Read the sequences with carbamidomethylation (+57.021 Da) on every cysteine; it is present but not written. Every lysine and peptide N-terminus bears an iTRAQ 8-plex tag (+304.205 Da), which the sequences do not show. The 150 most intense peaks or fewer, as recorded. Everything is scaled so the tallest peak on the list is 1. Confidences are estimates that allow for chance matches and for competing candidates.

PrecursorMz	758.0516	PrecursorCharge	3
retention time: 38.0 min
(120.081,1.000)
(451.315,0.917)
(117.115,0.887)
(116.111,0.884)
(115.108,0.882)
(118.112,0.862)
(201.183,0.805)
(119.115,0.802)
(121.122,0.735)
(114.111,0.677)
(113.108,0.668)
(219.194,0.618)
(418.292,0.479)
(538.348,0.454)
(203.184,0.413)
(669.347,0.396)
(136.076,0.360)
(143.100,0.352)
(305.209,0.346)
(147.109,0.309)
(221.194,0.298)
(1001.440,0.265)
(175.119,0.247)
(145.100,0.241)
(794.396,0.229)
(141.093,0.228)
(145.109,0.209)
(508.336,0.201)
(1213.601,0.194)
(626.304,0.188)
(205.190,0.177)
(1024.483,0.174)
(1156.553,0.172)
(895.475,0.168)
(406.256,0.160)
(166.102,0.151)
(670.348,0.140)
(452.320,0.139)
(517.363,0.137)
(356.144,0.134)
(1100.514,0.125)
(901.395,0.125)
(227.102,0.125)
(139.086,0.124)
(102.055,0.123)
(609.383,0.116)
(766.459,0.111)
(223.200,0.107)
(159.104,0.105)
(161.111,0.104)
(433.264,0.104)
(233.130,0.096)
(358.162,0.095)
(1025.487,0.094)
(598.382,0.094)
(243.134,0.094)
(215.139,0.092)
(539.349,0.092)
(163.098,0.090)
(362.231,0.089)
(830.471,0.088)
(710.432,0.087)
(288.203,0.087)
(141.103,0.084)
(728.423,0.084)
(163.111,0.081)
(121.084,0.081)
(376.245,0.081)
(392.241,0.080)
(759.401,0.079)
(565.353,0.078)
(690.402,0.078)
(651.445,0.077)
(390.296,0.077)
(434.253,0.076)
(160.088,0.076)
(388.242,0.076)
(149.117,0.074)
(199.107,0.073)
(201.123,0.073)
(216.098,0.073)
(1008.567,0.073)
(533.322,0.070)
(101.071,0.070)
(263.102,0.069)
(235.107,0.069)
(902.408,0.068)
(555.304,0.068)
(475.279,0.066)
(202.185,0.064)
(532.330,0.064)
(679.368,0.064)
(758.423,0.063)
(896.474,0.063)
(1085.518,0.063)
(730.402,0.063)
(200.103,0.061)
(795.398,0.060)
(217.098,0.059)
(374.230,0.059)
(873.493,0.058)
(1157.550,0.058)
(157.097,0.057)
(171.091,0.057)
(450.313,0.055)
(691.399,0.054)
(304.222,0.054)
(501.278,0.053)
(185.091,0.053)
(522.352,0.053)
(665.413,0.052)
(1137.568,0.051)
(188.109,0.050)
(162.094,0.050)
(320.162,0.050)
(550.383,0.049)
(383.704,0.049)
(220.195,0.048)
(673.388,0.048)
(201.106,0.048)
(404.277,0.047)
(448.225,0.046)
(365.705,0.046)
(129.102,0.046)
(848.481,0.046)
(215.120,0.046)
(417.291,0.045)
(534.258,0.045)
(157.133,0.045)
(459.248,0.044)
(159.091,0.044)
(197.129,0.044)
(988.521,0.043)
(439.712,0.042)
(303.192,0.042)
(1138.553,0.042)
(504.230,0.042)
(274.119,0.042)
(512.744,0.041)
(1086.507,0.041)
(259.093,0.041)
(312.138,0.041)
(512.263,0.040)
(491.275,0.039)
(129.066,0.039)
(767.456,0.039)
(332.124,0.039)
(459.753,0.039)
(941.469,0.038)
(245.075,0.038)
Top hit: SYNPEELFDYTTGK, fairly confident, 90%
Modifications: only the fixed ones; Theoretical neutral mass: 2271.1521 Da; Error: -8.4 ppm; Explained intensity: 41%; Bonds covered: 11 of 13; Protein: Probable phosphoketolase (MAE_34870, B0JMM4); Residues: 341-354; Precursor neutral mass: 2271.133 Da; Residues whose order the peaks leave open: P4-E6
Peak identities: 451.315 y1, 508.336 y2, 609.383 y3, 710.432 y4, 873.493 y5, 988.521 y6, 392.241 b1, 555.304 b2, 669.347 b3, 1024.483 b6, 1137.568 b7, 102.055 immonium E, 136.076 immonium Y, 305.209 tag ion, 113.108 reporter ion, 114.111 reporter ion, 115.108 reporter ion, 116.111 reporter ion, 117.115 reporter ion, 118.112 reporter ion, 119.115 reporter ion, 121.122 reporter ion, 452.320 y1 isotope, 670.348 b3 isotope, 1025.487 b6 isotope

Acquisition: Sample from Microcystis aeruginosa. Sample details: strain: FACHB-905; material: cells; medium: BG-11 with varied phosphorus; time: 7 days; mixed conditions: phosphorus 5.4 mg/L (2 replicates), 0.054 mg/L (3 replicates), 0 mg/L (3 replicates); fraction: SCX fraction 5. Proteins were subjected to digestion with trypsin. MS instrument: Q Exactive HF | fragmentation: HCD.